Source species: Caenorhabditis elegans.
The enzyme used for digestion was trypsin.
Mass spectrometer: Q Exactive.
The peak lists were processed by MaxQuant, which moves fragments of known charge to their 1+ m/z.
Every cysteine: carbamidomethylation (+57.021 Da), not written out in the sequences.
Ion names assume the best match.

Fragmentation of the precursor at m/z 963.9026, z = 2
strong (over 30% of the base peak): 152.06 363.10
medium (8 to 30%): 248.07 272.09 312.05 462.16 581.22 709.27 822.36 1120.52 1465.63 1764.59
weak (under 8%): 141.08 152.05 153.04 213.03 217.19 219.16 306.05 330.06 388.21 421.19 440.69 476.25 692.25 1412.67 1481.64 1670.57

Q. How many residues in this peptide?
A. The peptide has 16 residues.

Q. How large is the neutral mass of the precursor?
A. (m/z − 1.00728) × 2 = 1925.791 Da.

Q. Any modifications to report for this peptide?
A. None to report.

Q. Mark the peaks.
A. y3 +NCK 421.19, y4 +C 581.22, y5 +Q 709.27, y6 +L 822.36, y9 +GQL 1120.52, y12 +SEE 1465.63, b2 +SC 248.07, b3 +D 363.10, b4 +V 462.16, y5-NH3 692.25

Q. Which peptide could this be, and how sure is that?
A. SCDVSEEGQLLQCNCK
Posterior probability: 99%

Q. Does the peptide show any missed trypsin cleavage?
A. It has none.

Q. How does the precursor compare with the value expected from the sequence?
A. The theoretical value, m/z 963.9032, yields a relative error of -0.6 ppm.

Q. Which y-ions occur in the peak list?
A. y3, y4, y5, y6, y9 and y12.